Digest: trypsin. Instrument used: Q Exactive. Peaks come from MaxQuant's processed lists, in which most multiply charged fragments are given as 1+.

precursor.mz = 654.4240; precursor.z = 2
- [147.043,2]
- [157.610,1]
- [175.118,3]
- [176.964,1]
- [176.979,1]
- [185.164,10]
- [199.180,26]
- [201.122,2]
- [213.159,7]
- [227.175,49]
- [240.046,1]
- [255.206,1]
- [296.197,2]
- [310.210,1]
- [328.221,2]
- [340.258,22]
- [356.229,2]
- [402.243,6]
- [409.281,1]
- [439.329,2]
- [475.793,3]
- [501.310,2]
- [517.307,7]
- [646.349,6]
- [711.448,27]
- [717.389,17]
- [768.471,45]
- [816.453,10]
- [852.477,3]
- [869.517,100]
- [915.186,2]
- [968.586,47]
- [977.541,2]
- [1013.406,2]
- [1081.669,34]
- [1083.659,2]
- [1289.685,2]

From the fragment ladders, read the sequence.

With a charge of 2+, the precursor at m/z 654.4240 amounts to 1306.833 Da as a neutral molecule.

y ions: C-terminus first, starting mass water plus a proton (19.018):
y1 175.118: +156.100 = R
y3 402.243: +227.125 = possibly A + R, or L/I + N, or Q + V
y4 501.310: +99.067 = V
y6 711.448: +210.138 = possibly L/I + P
y7 768.471: +57.023 = G
y8 869.517: +101.046 = T
y9 968.586: +99.069 = V
y10 1081.669: +113.083 = L/I
Beyond the last y ion, up to the whole peptide (MH+): 226.17 = perhaps L/I + L/I

For the b series, read from the N-terminus and start from a proton (1.007):
b2 227.175: +226.168 = perhaps L/I + L/I
b3 340.258: +113.083 = L/I
b4 439.329: +99.071 = V

Together the steps give [gap 226.168]LVTG[gap 210.138]V[gap 227.125]R, with each open stretch written as its mass. Each L may be isoleucine.

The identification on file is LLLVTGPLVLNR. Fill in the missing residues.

Gap 226.168 -> LL (226.168)
Gap 210.138 -> PL (210.137)
Gap 227.125 -> LN (227.127)
Whole peptide: calculated 1306.834 Da, measured 1306.833.

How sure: confident
Assigned peaks:
ion	m/z
y_1	175.12
y_3	402.24
y_4	501.31
y_6	711.45
y_6^2+	356.23
y_7	768.47
y_8	869.52
y_9	968.59
y_10	1081.67
b_2	227.18
b_3	340.26
b_4	439.33
y_9-H2O^2+	475.79
a_2	199.18
internal LV-CO	185.16
internal VT	201.12
internal LV	213.16
internal PLV	310.21